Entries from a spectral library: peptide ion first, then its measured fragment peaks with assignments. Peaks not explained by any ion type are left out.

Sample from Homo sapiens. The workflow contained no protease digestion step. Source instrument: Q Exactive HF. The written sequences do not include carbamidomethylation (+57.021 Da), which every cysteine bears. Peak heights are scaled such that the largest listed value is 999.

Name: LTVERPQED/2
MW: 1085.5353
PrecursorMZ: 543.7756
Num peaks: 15
86.097 815 imm. L/I
101.071 99 imm. Q
102.055 125 imm. E
173.128 120 TV-CO internal
187.144 382 a2
197.129 98 b2-H2O
201.123 121 TV internal
215.139 275 b2
229.119 96 VE internal
245.077 117 y2-H2O
488.199 90 y4
644.304 165 y5
773.343 619 y6
872.411 999 y7
973.455 345 y8
Probability: 99%

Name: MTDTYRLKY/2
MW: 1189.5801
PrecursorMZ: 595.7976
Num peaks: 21
84.081 123 imm. K-NH3
86.097 230 imm. L/I
104.053 448 imm. M
136.076 357 imm. Y
182.082 254 y1
205.101 379 a2
217.082 64 TD internal
233.096 182 b2
310.177 89 y2
479.754 62 y7++
530.279 115 y8++
561.352 64 y4-H2O
579.361 62 y4
586.790 64 parent-H2O++
587.282 101 parent-NH3++
742.427 189 y5
843.474 457 y6
881.418 81 b7
958.500 999 y7
1009.509 73 b8
1059.548 477 y8
Probability: 99%